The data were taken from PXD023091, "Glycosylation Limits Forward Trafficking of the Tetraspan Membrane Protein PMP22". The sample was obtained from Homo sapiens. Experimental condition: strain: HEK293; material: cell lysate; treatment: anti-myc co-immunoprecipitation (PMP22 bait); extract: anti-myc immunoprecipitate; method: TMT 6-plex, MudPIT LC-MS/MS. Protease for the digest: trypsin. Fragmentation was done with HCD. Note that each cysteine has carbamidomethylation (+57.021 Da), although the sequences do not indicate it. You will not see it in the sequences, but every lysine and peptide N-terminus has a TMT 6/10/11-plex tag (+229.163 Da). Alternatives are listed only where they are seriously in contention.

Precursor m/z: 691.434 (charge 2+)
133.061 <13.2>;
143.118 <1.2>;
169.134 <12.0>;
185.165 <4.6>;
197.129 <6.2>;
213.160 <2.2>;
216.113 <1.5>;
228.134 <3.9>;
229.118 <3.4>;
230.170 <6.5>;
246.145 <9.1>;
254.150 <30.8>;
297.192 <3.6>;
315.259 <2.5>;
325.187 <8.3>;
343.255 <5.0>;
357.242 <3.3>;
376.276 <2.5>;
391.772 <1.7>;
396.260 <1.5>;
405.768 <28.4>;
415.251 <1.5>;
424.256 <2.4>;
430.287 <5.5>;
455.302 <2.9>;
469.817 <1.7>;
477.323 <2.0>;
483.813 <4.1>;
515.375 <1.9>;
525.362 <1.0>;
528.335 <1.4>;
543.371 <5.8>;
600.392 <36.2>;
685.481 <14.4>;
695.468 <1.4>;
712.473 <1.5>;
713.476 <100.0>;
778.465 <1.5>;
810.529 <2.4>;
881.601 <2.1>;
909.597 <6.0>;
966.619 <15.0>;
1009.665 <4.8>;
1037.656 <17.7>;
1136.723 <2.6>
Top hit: ISLGLPVGAVIN
ID confidence: near certain
Mods: only the fixed ones; Monoisotopic mass: 1380.8543 Da; Explained intensity: 84%; Protein's organism: Homo sapiens; Residues whose order the peaks leave open: none
Fragment ions:
ion	m/z
y1	133.061
internal PV-CO	169.134
internal VI-CO	185.165
internal PV	197.129
internal VI	213.160
y2-H2O	228.134
y2-NH3	229.118
cleaved tag	230.170
y2	246.145
internal PVG	254.150
a1	315.259
internal PVGA	325.187
b1	343.255
internal PVGAV	424.256
b2	430.287
a3	515.375
b3-H2O	525.362
b3	543.371
b4	600.392
a5	685.481
b5-H2O	695.468
b5	713.476
b6	810.529
a7	881.601
b7	909.597
b8	966.619
a9	1009.665
b9	1037.656
b10	1136.723